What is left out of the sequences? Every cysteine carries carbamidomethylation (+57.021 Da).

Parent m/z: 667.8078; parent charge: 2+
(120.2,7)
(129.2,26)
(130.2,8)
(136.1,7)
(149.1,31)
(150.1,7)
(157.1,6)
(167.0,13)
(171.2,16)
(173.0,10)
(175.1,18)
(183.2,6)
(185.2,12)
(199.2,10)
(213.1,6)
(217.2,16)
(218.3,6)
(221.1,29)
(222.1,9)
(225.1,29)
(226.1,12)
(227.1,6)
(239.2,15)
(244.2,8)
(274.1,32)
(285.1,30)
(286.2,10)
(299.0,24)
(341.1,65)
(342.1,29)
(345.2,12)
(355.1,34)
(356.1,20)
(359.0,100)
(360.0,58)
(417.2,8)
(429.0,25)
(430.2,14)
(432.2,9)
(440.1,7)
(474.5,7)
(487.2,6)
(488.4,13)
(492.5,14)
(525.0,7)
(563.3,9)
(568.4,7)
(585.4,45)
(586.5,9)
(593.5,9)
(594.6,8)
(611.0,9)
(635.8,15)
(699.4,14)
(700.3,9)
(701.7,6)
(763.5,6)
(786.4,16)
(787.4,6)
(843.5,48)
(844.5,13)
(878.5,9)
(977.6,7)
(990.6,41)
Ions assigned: 175.1: y1; 417.2: y4; 488.4: y5; 585.4: y6; 699.4: y7; 786.4: y8; 843.5: y9; 990.6: y10; 217.2: b2; 274.1: b3; 345.2: b4; 157.1: y1-18; 568.4: y6-17; 199.2: b2-18; 120.2: Imm-F; 586.5: y6+i; 787.4: y8+i; 844.5: y9+i
Interpretation: TDGAFGSNPAGNAR, confident, 99%
Modified residues: none | Elemental formula: C54H83N19O21 | Theoretical neutral mass: 1333.6011 Da | Explained intensity: 29% | Backbone bonds with an ion: 10 of 13 | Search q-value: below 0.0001 | From protein: Succinic semialdehyde dehydrogenase (MSMEG_0582, A0QQ05) | Position in protein: 127-140 | Organism: Mycolicibacterium smegmatis | Observed mass: 1333.601 Da

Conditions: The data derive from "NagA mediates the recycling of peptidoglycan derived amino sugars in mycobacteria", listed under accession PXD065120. The material is from Mycolicibacterium smegmatis. Sample details: material: whole cells; medium: Middlebrook 7H9; time: mid-exponential phase (OD600 0.8); genotype: wild type. Proteins were digested with trypsin. Instrument | Orbitrap Fusion. Fragment masses are of low resolution, good to about 0.5 m/z.